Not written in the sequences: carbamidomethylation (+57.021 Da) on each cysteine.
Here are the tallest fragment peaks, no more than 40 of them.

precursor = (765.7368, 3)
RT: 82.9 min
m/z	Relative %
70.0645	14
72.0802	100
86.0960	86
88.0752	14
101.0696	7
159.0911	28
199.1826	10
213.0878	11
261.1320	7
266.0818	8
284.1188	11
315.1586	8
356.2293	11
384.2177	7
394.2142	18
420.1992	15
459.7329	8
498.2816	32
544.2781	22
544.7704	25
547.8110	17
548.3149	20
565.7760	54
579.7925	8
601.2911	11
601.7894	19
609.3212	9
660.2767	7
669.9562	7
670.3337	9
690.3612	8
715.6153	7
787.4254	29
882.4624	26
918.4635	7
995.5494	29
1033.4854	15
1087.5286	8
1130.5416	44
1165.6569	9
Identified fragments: V immonium (72.0802) | L/I immonium (86.0960) | y10(2+) (565.7760) | y10 (1130.5416) | y7 (787.4254) | b9 (995.5494) | b8 (882.4624) | y7(2+) (394.2142) | y9 (1033.4854) | y4 (420.1992) | P immonium (70.0645) | internal PD (213.0878) | y11(2+) (601.2911) | a2 (199.1826) | b11 (1165.6569) | y8(2+) (459.7329) | y6 (690.3612) | y8 (918.4635) | Q immonium (101.0696)
Leading candidate: LIQNQAVDIVAPDMPK[Carbamyl]VGGMR
Estimated confidence: uncertain, 40%
Next best: none
Precursor neutral mass: 2294.189 Da

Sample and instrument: The sample is from Haloferax mediterranei ATCC 33500. The sample: strain: R-4 (ATCC 33500); material: membrane fraction (detergent micelles); genotype: wild type; treatment: anaerobic with 50 mM nitrate (denitrifying); time: 6 days anaerobic incubation; medium: 20% salt water with 0.5% yeast extract; extract: Triton X-100 solubilised membrane proteins; method: reversed-phase peptide LC, positive ESI QTOF, Auto MS/MS. Digestion of the proteins employed trypsin. Fragmentation was carried out by CID.